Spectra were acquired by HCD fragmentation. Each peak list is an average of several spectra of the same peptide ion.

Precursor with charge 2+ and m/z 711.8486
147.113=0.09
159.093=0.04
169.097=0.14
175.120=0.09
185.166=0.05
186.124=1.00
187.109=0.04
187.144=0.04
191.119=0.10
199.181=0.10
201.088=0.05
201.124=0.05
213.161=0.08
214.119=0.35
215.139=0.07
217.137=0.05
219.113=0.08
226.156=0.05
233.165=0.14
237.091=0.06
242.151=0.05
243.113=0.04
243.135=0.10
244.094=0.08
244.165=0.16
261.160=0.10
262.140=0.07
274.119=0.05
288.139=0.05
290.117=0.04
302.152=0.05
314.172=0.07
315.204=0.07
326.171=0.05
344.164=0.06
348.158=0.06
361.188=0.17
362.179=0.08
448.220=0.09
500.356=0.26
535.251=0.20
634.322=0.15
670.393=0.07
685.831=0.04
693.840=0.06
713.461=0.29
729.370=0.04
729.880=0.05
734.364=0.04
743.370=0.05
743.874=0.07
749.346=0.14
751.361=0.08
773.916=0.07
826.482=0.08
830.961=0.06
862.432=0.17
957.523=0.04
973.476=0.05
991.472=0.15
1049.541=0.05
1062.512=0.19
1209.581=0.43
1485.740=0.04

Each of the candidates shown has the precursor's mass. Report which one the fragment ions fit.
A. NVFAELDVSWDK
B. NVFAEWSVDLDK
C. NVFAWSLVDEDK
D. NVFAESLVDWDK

Selected: A, NVFAELDVSWDK. Tally of matched b and y ions: 12 for A, 8 for B, 7 for C and 9 for D.

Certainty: 99%
Identified fragments: 186.124 (a2+); 1209.581 (y10+); 214.119 (b2+); 535.251 (y4+); 1062.512 (y9+); 361.188 (b3+); 862.432 (y7+); 634.322 (y5+); 991.472 (y8+); 169.097 (VS-H2O internal); 749.346 (y6+); 243.135 (EL internal); 191.119 (FA-CO internal); 448.220 (y3+); 147.113 (y1+); 219.113 (FA internal); 215.139 (EL-CO internal); 262.140 (y2+); 314.172 (AEL internal); 344.164 (b3-NH3+); 348.158 (FAE internal); 201.088 (AE internal); 274.119 (SW internal); 159.093 (immonium W); 187.109 (VS internal)